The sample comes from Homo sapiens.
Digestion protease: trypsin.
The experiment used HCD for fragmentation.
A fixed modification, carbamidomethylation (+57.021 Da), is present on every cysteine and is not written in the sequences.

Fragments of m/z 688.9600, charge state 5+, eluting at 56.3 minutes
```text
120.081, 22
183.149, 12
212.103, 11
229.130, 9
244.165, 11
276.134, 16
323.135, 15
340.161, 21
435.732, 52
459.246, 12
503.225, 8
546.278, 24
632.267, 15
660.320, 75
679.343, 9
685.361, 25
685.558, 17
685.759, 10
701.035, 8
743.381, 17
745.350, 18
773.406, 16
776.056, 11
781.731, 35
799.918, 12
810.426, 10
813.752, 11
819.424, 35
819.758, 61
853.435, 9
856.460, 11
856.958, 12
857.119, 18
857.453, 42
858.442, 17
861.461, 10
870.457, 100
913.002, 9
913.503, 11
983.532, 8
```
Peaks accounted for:
  120.081 imm(F)
  435.732 y7(2+)
  459.246 y3
  546.278 y4
  660.320 y5
  685.361 p-H2O(5+)
  685.558 p-NH3(5+)
  685.759 p-NH3(5+) 13C
  773.406 y6
  853.435 y7-NH3
  870.457 y7
Hits:
1. [Acetyl]-NGQYELIIQLHEKEQHVQDIIPINSHFR (toss-up)
Observed mass: 3439.764 Da